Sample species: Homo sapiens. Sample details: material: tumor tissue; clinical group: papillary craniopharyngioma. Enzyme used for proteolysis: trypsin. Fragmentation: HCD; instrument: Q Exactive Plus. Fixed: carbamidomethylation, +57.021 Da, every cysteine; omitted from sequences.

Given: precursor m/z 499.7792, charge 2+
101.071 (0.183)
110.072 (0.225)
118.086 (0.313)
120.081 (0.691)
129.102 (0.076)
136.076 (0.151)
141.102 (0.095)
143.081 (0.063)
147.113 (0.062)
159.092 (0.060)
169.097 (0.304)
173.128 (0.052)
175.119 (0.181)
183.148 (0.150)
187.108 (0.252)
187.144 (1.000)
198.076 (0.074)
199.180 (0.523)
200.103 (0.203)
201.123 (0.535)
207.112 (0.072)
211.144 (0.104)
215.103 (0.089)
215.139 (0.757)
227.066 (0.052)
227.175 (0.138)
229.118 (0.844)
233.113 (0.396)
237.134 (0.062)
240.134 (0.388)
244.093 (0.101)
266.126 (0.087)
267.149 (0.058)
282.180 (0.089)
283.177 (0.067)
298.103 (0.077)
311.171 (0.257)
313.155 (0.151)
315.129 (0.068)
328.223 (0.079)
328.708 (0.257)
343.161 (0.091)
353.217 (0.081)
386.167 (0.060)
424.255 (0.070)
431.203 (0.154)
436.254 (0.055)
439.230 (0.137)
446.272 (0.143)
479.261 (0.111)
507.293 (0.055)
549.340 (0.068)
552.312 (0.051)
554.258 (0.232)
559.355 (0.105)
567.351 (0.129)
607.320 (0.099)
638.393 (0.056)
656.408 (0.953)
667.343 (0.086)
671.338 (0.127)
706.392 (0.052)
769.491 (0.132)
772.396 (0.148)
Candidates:
1. TILPAAAQDV	confident
Chemical formula: C44H75N11O15
Calculated monoisotopic mass: 997.5444 Da
Backbone bonds with an ion: 6 of 9
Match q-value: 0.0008
Taxon: Homo sapiens
Neutral mass: 997.544 Da
Peptide ends: one end was not made by the enzyme
Peak labels: 101.071 imm(Q), 118.086 y(1), 187.144 a(2), 215.103 y(2)-H2O, 215.139 b(2), 233.113 y(2), 240.134 int. PAA, 282.180 int. LPA, 311.171 int. PAAA, 315.129 int. AQD, 328.223 b(3), 343.161 y(3)-H2O, 353.217 int. LPAA, 386.167 int. AAQD, 439.230 int. PAAAQ, 549.340 b(6)-H2O, 554.258 int. PAAAQD, 567.351 b(6), 638.393 b(7), 671.338 y(7)